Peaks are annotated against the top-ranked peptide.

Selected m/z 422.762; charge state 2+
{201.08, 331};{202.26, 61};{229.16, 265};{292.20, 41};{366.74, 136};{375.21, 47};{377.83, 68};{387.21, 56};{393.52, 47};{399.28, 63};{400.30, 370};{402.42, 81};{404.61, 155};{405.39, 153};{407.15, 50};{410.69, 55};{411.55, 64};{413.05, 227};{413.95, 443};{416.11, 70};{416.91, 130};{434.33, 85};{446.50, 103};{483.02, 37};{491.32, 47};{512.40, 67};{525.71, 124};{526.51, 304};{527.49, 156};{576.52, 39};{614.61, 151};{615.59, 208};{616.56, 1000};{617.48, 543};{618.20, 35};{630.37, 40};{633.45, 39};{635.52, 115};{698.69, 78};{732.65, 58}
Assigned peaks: {"446.50": "y4", "616.56": "y6", "229.16": "b2", "399.28": "b4", "698.69": "b7", "201.08": "a2", "413.95": "p-H2O²⁺"}
Call: DLGLTVVK
Reliability: 85%
Molecular formula: C38H69N9O12; Share of listed intensity explained: 37%; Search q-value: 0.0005; Species: Selaginella moellendorffii; Order not fixed by the main ion series: D1-L2, G3-L4, T5-V7

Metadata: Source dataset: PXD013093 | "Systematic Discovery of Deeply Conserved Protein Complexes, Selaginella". This sample is of Selaginella moellendorffii origin. Recorded for this sample: run type: fraction series; material: green tissue; extract: native protein extract, size exclusion chromatography; fraction: SEC fraction 06. Digested with trypsin. Note that the instrument was Orbitrap Fusion Lumos. MS2 resolution: low (0.5 m/z tolerance).